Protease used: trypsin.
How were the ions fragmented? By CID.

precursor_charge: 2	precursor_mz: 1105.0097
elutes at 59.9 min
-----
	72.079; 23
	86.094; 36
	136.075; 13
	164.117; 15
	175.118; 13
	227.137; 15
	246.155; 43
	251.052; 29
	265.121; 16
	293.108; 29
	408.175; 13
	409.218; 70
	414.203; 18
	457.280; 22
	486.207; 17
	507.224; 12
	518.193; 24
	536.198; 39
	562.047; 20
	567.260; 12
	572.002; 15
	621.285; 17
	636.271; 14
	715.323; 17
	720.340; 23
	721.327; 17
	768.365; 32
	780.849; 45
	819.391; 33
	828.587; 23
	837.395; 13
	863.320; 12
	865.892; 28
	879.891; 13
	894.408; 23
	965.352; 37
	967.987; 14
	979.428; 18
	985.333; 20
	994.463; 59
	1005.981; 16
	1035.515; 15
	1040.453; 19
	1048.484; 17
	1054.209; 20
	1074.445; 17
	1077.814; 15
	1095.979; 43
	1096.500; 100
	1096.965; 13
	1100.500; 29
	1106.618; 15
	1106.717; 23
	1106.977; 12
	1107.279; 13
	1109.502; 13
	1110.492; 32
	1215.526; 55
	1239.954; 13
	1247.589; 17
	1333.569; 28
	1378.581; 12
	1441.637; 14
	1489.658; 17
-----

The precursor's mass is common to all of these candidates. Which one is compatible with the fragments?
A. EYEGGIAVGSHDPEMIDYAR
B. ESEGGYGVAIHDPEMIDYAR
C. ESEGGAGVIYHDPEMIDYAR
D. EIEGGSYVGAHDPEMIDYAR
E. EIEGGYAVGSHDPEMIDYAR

Answer: A, EYEGGIAVGSHDPEMIDYAR.

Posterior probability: 90%
What each peak is:
1096.50 prec-NH3++
409.22 y3
994.46 y8
1215.53 b12
780.85 y14++
246.16 y2
1095.98 prec-H2O++
536.20 b5
86.09 imm(L/I)
819.39 b8
768.37 y6
1100.50 b11
293.11 b2
1333.57 y11
518.19 b5-H2O
72.08 imm(V)
894.41 y17++
721.33 b14++
1489.66 y13
265.12 a2
1441.64 b14
837.40 y15++
175.12 y1
1109.50 y9
136.08 imm(Y)
507.22 y4-NH3